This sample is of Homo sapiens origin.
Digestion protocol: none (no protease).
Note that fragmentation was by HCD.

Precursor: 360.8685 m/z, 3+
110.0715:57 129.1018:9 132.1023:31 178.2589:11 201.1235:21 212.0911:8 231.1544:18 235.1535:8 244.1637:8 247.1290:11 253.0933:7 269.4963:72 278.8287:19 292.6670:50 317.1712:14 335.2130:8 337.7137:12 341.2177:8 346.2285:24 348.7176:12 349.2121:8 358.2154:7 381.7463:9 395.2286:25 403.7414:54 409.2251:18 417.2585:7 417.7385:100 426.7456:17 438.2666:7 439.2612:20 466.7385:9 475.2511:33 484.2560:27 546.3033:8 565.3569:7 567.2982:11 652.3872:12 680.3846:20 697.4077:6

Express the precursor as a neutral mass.
That works out to 1079.584 Da: (m/z − 1.00728) × 3.

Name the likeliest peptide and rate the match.
DGRVRIHDL, secure

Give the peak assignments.
imm(H) = 110.07 | y1 = 132.10 | y2 = 247.13 | int HD = 253.09 | b5 2+ = 292.67 | b6 2+ = 349.21 | b7-NH3 2+ = 409.23 | b7 2+ = 417.74 | b8-NH3 2+ = 466.74 | b8 2+ = 475.25 | b5-NH3 = 567.30 | b6-NH3 = 680.38 | b6 = 697.41

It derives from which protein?
F-box/WD repeat-containing protein 8 (FBXW8, Q8N3Y1), residues 454 to 462.

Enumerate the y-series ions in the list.
y1 and y2.

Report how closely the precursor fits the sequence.
The expected m/z is 360.8685, making the error +0.1 ppm.

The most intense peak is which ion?
Peak at m/z 417.7385, assigned b7 2+: the first 7 residues (DGRVRIH), charge 2+.